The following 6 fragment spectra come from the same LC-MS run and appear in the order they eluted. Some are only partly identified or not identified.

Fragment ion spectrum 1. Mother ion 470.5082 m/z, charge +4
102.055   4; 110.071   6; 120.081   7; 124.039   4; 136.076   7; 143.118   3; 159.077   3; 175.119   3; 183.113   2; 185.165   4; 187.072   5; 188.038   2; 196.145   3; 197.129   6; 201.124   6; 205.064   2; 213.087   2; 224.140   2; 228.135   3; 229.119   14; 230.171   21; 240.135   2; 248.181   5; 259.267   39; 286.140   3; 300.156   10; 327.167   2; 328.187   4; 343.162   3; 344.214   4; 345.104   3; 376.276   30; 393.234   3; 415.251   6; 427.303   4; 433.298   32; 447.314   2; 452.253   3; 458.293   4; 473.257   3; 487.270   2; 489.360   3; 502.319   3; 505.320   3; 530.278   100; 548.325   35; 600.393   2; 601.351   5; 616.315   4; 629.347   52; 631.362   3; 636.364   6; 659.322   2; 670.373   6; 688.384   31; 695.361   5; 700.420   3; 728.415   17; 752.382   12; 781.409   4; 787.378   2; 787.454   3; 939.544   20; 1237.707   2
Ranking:
1. [+229.1629]-GGADVVIDAVGM[+15.9949]DGK[+229.1629] at M+1 (0.99)
Calculated mass: 1876.9970 Da; Explained intensity: 69%; Residues whose order the peaks leave open: G1-G2, I7-V10
Peaks accounted for:
102.055   4 <n/a>; 110.071   6 <n/a>; 120.081   7 <n/a>; 124.039   4 <n/a>; 136.076   7 <n/a>; 143.118   3 <n/a>; 159.077   3 <internal-AD-CO>; 175.119   3 <n/a>; 183.113   2 <n/a>; 185.165   4 <n/a>; 187.072   5 <internal-AD>; 188.038   2 <n/a>; 196.145   3 <n/a>; 197.129   6 <n/a>; 201.124   6 <internal-ID-CO>; 205.064   2 <internal-GM[+15.9949]>; 213.087   2 <n/a>; 224.140   2 <n/a>; 228.135   3 <internal-AVG>; 229.119   14 <internal-ID>; 230.171   21 <intact tag>; 240.135   2 <n/a>; 248.181   5 <n/a>; 259.267   39 <n/a>; 286.140   3 <internal-ADV>; 300.156   10 <internal-IDA>; 327.167   2 <n/a>; 328.187   4 <internal-VID>; 343.162   3 <internal-GADV>; 344.214   4 <b2>; 345.104   3 <n/a>; 376.276   30 <y1>; 393.234   3 <n/a>; 415.251   6 <b3>; 427.303   4 <n/a>; 433.298   32 <y2>; 447.314   2 <n/a>; 452.253   3 <n/a>; 458.293   4 <n/a>; 473.257   3 <n/a>; 487.270   2 <n/a>; 489.360   3 <n/a>; 502.319   3 <n/a>; 505.320   3 <n/a>; 530.278   100 <b4>; 548.325   35 <y3>; 600.393   2 <n/a>; 601.351   5 <a5>; 616.315   4 <n/a>; 629.347   52 <b5>; 631.362   3 <y4-CH4SO>; 636.364   6 <n/a>; 659.322   2 <n/a>; 670.373   6 <n/a>; 688.384   31 <y5-CH4SO>; 695.361   5 <y4>; 700.420   3 <a6>; 728.415   17 <b6>; 752.382   12 <y5>; 781.409   4 <n/a>; 787.378   2 <n/a>; 787.454   3 <y6-CH4SO>; 939.544   20 <n/a>; 1237.707   2 <n/a>

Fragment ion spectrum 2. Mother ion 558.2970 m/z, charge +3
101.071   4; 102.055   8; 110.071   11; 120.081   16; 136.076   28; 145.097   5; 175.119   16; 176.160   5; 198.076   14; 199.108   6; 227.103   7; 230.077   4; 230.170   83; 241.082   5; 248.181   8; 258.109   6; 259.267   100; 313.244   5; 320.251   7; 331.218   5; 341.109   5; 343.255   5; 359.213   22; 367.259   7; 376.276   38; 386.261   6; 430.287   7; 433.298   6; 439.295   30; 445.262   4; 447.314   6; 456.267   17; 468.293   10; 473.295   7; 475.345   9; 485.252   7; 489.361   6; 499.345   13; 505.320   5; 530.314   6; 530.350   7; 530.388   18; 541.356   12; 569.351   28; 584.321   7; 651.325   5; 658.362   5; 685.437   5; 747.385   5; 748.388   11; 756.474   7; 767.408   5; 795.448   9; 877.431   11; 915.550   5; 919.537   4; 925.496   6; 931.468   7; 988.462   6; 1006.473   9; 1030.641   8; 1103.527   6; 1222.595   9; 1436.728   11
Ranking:
1. [+229.1629]-EPLPEEYVYFR at M+2 (0.99)
Calculated mass: 1669.8555 Da; Explained intensity: 36%; Residues whose order the peaks leave open: P4-E5, Y9-F10
Peaks accounted for:
101.071   4 <n/a>; 102.055   8 <imm(E)>; 110.071   11 <n/a>; 120.081   16 <imm(F)>; 136.076   28 <imm(Y)>; 145.097   5 <n/a>; 175.119   16 <y1>; 176.160   5 <n/a>; 198.076   14 <n/a>; 199.108   6 <n/a>; 227.103   7 <n/a>; 230.077   4 <n/a>; 230.170   83 <intact tag>; 241.082   5 <n/a>; 248.181   8 <n/a>; 258.109   6 <n/a>; 259.267   100 <n/a>; 313.244   5 <n/a>; 320.251   7 <n/a>; 331.218   5 <a1>; 341.109   5 <n/a>; 343.255   5 <n/a>; 359.213   22 <b1>; 367.259   7 <n/a>; 376.276   38 <n/a>; 386.261   6 <n/a>; 430.287   7 <n/a>; 433.298   6 <n/a>; 439.295   30 <n/a>; 445.262   4 <n/a>; 447.314   6 <n/a>; 456.267   17 <b2>; 468.293   10 <n/a>; 473.295   7 <n/a>; 475.345   9 <n/a>; 485.252   7 <y3>; 489.361   6 <n/a>; 499.345   13 <n/a>; 505.320   5 <n/a>; 530.314   6 <n/a>; 530.350   7 <n/a>; 530.388   18 <n/a>; 541.356   12 <a3>; 569.351   28 <b3>; 584.321   7 <y4>; 651.325   5 <n/a>; 658.362   5 <n/a>; 685.437   5 <n/a>; 747.385   5 <y5>; 748.388   11 <y5 13C>; 756.474   7 <n/a>; 767.408   5 <n/a>; 795.448   9 <b5>; 877.431   11 <n/a>; 915.550   5 <n/a>; 919.537   4 <n/a>; 925.496   6 <n/a>; 931.468   7 <n/a>; 988.462   6 <n/a>; 1006.473   9 <n/a>; 1030.641   8 <n/a>; 1103.527   6 <n/a>; 1222.595   9 <n/a>; 1436.728   11 <n/a>

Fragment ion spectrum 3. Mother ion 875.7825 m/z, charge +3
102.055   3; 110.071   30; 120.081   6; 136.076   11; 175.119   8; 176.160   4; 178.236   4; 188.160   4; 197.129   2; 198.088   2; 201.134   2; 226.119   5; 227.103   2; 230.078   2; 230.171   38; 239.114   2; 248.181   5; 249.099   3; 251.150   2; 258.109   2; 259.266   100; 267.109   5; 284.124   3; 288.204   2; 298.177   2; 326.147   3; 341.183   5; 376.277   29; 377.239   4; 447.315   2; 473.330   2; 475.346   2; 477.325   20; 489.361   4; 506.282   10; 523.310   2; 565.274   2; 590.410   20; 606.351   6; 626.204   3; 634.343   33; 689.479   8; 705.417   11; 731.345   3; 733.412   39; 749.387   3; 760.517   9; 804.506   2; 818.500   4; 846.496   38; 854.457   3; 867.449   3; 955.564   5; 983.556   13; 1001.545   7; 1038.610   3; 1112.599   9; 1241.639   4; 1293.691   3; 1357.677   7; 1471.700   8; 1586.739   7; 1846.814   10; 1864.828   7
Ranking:
1. [+229.1629]-FEQVLHEEDDNYDAVLTK[+229.1629] at M+2 (0.60)
2. [+229.1629]-FEQVLHEEDDN[+0.9840]YDAVLTK[+229.1629] at M+1 (0.35)
Deamidation and a 13C precursor both add about 1 Da.
Peaks accounted for, assuming the first:
102.055   3 <imm(E)>; 110.071   30 <imm(H)>; 120.081   6 <imm(F)>; 136.076   11 <imm(Y)>; 175.119   8 <n/a>; 176.160   4 <n/a>; 178.236   4 <n/a>; 188.160   4 <n/a>; 197.129   2 <n/a>; 198.088   2 <n/a>; 201.134   2 <n/a>; 226.119   5 <n/a>; 227.103   2 <n/a>; 230.078   2 <internal-DN>; 230.171   38 <intact tag>; 239.114   2 <internal-HE-CO>; 248.181   5 <n/a>; 249.099   3 <internal-HE-H2O>; 251.150   2 <internal-LH>; 258.109   2 <internal-EQ>; 259.266   100 <n/a>; 267.109   5 <internal-HE>; 284.124   3 <n/a>; 288.204   2 <n/a>; 298.177   2 <n/a>; 326.147   3 <n/a>; 341.183   5 <n/a>; 376.277   29 <y1>; 377.239   4 <b1>; 447.315   2 <n/a>; 473.330   2 <n/a>; 475.346   2 <n/a>; 477.325   20 <y2>; 489.361   4 <n/a>; 506.282   10 <b2>; 523.310   2 <n/a>; 565.274   2 <n/a>; 590.410   20 <y3>; 606.351   6 <a3>; 626.204   3 <n/a>; 634.343   33 <b3>; 689.479   8 <y4>; 705.417   11 <a4>; 731.345   3 <n/a>; 733.412   39 <b4>; 749.387   3 <n/a>; 760.517   9 <y5>; 804.506   2 <n/a>; 818.500   4 <a5>; 846.496   38 <b5>; 854.457   3 <n/a>; 867.449   3 <n/a>; 955.564   5 <a6>; 983.556   13 <b6>; 1001.545   7 <n/a>; 1038.610   3 <y7>; 1112.599   9 <b7>; 1241.639   4 <b8>; 1293.691   3 <n/a>; 1357.677   7 <n/a>; 1471.700   8 <b10>; 1586.739   7 <n/a>; 1846.814   10 <b13-NH3>; 1864.828   7 <n/a>

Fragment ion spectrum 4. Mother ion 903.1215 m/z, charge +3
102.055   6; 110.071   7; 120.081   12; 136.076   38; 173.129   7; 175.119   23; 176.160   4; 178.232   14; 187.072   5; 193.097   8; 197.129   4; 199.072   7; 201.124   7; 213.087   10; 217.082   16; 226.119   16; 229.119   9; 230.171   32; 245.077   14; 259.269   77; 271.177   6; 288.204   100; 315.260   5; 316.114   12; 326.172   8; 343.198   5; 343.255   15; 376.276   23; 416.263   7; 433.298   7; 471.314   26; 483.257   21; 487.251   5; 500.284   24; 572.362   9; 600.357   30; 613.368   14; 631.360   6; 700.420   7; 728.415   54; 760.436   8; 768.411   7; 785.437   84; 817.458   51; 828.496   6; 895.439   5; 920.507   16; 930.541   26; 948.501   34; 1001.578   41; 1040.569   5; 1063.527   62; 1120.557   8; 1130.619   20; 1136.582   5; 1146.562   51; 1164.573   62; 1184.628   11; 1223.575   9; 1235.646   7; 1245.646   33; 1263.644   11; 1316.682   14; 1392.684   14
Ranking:
1. [+229.1629]-LQEQGYDTVEANEALGFLPDLR (0.90)
Calculated mass: 2706.3704 Da; Explained intensity: 76%; Residues whose order the peaks leave open: A11-N12, P19-D20
Peaks accounted for:
102.055   6 <imm(E)>; 110.071   7 <n/a>; 120.081   12 <imm(F)>; 136.076   38 <imm(Y)>; 173.129   7 <internal-TV-CO>; 175.119   23 <y1>; 176.160   4 <n/a>; 178.232   14 <n/a>; 187.072   5 <n/a>; 193.097   8 <n/a>; 197.129   4 <n/a>; 199.072   7 <internal-DT-H2O>; 201.124   7 <internal-TV>; 213.087   10 <internal-PD>; 217.082   16 <internal-DT>; 226.119   16 <n/a>; 229.119   9 <internal-VE>; 230.171   32 <intact tag>; 245.077   14 <n/a>; 259.269   77 <n/a>; 271.177   6 <y2-NH3>; 288.204   100 <y2>; 315.260   5 <a1>; 316.114   12 <n/a>; 326.172   8 <internal-LPD>; 343.198   5 <n/a>; 343.255   15 <b1>; 376.276   23 <n/a>; 416.263   7 <n/a>; 433.298   7 <n/a>; 471.314   26 <b2>; 483.257   21 <y4-NH3>; 487.251   5 <n/a>; 500.284   24 <y4>; 572.362   9 <a3>; 600.357   30 <b3>; 613.368   14 <y5>; 631.360   6 <n/a>; 700.420   7 <a4>; 728.415   54 <b4>; 760.436   8 <y6>; 768.411   7 <b5-NH3>; 785.437   84 <b5>; 817.458   51 <y7>; 828.496   6 <n/a>; 895.439   5 <n/a>; 920.507   16 <a6>; 930.541   26 <y8>; 948.501   34 <b6>; 1001.578   41 <y9>; 1040.569   5 <n/a>; 1063.527   62 <b7>; 1120.557   8 <n/a>; 1130.619   20 <y10>; 1136.582   5 <a8>; 1146.562   51 <b8-H2O>; 1164.573   62 <b8>; 1184.628   11 <n/a>; 1223.575   9 <n/a>; 1235.646   7 <a9>; 1245.646   33 <n/a>; 1263.644   11 <b9>; 1316.682   14 <n/a>; 1392.684   14 <b10>

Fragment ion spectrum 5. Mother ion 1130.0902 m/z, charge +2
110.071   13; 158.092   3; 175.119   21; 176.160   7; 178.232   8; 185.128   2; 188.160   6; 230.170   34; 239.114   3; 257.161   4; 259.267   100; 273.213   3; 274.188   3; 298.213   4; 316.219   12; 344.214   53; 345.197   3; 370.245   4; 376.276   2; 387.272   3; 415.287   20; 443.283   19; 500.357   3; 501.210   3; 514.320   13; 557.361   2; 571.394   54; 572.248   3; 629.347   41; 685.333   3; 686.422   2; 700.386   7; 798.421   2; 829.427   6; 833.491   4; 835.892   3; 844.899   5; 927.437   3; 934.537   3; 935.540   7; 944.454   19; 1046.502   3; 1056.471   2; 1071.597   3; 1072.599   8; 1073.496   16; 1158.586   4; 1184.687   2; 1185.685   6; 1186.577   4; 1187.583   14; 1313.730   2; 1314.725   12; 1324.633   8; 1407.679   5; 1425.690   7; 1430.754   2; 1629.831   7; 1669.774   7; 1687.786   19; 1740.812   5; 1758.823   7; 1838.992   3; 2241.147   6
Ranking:
1. [+229.1629]-NVADAEDELHTFDALLVR at M+2 (0.99)
Calculated mass: 2256.1589 Da; Explained intensity: 65%; Residues whose order the peaks leave open: none
Peaks accounted for:
110.071   13 <imm(H)>; 158.092   3 <y1-NH3>; 175.119   21 <y1>; 176.160   7 <n/a>; 178.232   8 <n/a>; 185.128   2 <internal-AL>; 188.160   6 <n/a>; 230.170   34 <intact tag>; 239.114   3 <internal-HT>; 257.161   4 <y2-NH3>; 259.267   100 <n/a>; 273.213   3 <n/a>; 274.188   3 <y2>; 298.213   4 <internal-ALL>; 316.219   12 <a1>; 344.214   53 <b1>; 345.197   3 <n/a>; 370.245   4 <y3-NH3>; 376.276   2 <n/a>; 387.272   3 <y3>; 415.287   20 <a2>; 443.283   19 <b2>; 500.357   3 <y4>; 501.210   3 <internal-HTFD>; 514.320   13 <b3>; 557.361   2 <n/a>; 571.394   54 <y5>; 572.248   3 <n/a>; 629.347   41 <b4>; 685.333   3 <n/a>; 686.422   2 <y6>; 700.386   7 <b5>; 798.421   2 <n/a>; 829.427   6 <b6>; 833.491   4 <y7>; 835.892   3 <n/a>; 844.899   5 <n/a>; 927.437   3 <n/a>; 934.537   3 <y8>; 935.540   7 <y8 13C>; 944.454   19 <b7>; 1046.502   3 <n/a>; 1056.471   2 <b8-NH3>; 1071.597   3 <y9>; 1072.599   8 <y9 13C>; 1073.496   16 <b8>; 1158.586   4 <a9>; 1184.687   2 <y10>; 1185.685   6 <y10 13C>; 1186.577   4 <b9>; 1187.583   14 <b9 13C>; 1313.730   2 <y11>; 1314.725   12 <y11 13C>; 1324.633   8 <n/a>; 1407.679   5 <n/a>; 1425.690   7 <n/a>; 1430.754   2 <n/a>; 1629.831   7 <n/a>; 1669.774   7 <n/a>; 1687.786   19 <n/a>; 1740.812   5 <n/a>; 1758.823   7 <n/a>; 1838.992   3 <n/a>; 2241.147   6 <n/a>

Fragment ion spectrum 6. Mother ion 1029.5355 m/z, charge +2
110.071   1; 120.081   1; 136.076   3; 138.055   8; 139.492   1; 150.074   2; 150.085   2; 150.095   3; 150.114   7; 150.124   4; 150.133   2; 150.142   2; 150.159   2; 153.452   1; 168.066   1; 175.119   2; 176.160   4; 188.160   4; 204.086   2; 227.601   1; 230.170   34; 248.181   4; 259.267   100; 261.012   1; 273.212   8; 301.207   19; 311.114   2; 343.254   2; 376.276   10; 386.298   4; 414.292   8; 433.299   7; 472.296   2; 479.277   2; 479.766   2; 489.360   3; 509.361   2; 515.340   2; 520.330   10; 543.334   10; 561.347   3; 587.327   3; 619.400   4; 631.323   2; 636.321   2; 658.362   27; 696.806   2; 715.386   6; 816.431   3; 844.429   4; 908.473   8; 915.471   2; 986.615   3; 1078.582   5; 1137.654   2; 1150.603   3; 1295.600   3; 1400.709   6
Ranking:
1. [+229.1629]-AIEN[+0.9840]GTYGIC[+57.0215]EVSGK[+229.1629] at M+1 (0.90)
Calculated mass: 2056.0553 Da; Explained intensity: 45%; Residues whose order the peaks leave open: G8-I9, C10-E11
Peaks accounted for:
110.071   1 <n/a>; 120.081   1 <n/a>; 136.076   3 <imm(Y)>; 138.055   8 <n/a>; 139.492   1 <n/a>; 150.074   2 <n/a>; 150.085   2 <n/a>; 150.095   3 <n/a>; 150.114   7 <n/a>; 150.124   4 <n/a>; 150.133   2 <n/a>; 150.142   2 <n/a>; 150.159   2 <n/a>; 153.452   1 <n/a>; 168.066   1 <n/a>; 175.119   2 <n/a>; 176.160   4 <n/a>; 188.160   4 <n/a>; 204.086   2 <n/a>; 227.601   1 <n/a>; 230.170   34 <intact tag>; 248.181   4 <n/a>; 259.267   100 <n/a>; 261.012   1 <n/a>; 273.212   8 <a1>; 301.207   19 <b1>; 311.114   2 <n/a>; 343.254   2 <n/a>; 376.276   10 <y1>; 386.298   4 <a2>; 414.292   8 <b2>; 433.299   7 <y2>; 472.296   2 <n/a>; 479.277   2 <n/a>; 479.766   2 <n/a>; 489.360   3 <n/a>; 509.361   2 <n/a>; 515.340   2 <a3>; 520.330   10 <y3>; 543.334   10 <b3>; 561.347   3 <n/a>; 587.327   3 <n/a>; 619.400   4 <y4>; 631.323   2 <n/a>; 636.321   2 <n/a>; 658.362   27 <b4>; 696.806   2 <n/a>; 715.386   6 <b5>; 816.431   3 <b6>; 844.429   4 <n/a>; 908.473   8 <y6>; 915.471   2 <n/a>; 986.615   3 <n/a>; 1078.582   5 <y8>; 1137.654   2 <n/a>; 1150.603   3 <n/a>; 1295.600   3 <n/a>; 1400.709   6 <n/a>

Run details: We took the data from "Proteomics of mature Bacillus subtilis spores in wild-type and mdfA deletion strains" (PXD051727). Taxon: Bacillus subtilis PY79. Sample details: strain: PY79; material: mature spores; extract: high pH reversed-phase peptide fraction; fraction: 2. The enzyme used for digestion was trypsin. The spectra were recorded on Orbitrap Fusion.